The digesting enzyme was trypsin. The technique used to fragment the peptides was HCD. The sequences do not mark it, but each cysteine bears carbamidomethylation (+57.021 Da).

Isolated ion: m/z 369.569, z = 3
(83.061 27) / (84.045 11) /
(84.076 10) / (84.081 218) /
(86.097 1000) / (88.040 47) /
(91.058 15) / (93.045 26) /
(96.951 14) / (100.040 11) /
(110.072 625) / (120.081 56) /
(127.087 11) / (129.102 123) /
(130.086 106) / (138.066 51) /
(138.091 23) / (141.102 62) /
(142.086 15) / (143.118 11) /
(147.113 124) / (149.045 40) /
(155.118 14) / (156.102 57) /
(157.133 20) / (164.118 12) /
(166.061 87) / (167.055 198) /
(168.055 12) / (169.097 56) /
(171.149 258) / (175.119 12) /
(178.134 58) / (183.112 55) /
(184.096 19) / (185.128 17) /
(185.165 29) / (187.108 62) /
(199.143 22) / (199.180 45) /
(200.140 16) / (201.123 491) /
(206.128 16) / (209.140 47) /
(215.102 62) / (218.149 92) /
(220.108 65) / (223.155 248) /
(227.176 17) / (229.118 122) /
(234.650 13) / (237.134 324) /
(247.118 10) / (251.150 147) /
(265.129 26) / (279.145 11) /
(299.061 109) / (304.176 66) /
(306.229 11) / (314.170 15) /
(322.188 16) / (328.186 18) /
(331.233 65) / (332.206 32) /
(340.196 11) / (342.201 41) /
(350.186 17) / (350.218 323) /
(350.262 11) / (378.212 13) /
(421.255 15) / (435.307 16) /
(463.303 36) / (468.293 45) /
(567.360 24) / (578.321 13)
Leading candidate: VVDLIVHIAK
Confidence in the match: 99%
Modified residues: none
Share of listed intensity explained: 77%
Bonds covered: 7 of 9
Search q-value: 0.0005
Stretches of unproven order: none
Peaks accounted for: 84.081 [Imm-K-NH3], 86.097 [Imm-L/I], 88.040 [Imm-D], 110.072 [Imm-H], 129.102 [y1-H2O], 130.086 [y1-NH3], 147.113 [y1], 157.133 [internal IA-CO], 171.149 [a2], 185.128 [internal IA], 187.108 [internal VD-CO], 199.143 [b2], 199.180 [internal LI-CO], 200.140 [y2-H2O], 201.123 [y2-NH3], 209.140 [internal VH-CO], 215.102 [internal VD], 218.149 [y2], 223.155 [internal HI-CO], 227.176 [internal LI], 229.118 [internal DL], 234.650 [y4^2], 237.134 [internal VH], 251.150 [internal HI], 314.170 [b3], 322.188 [internal HIA], 328.186 [internal VDL], 331.233 [y3], 342.201 [internal DLI], 350.218 [internal IVH], 421.255 [internal VHIA], 463.303 [internal LIVH], 468.293 [y4], 567.360 [y5]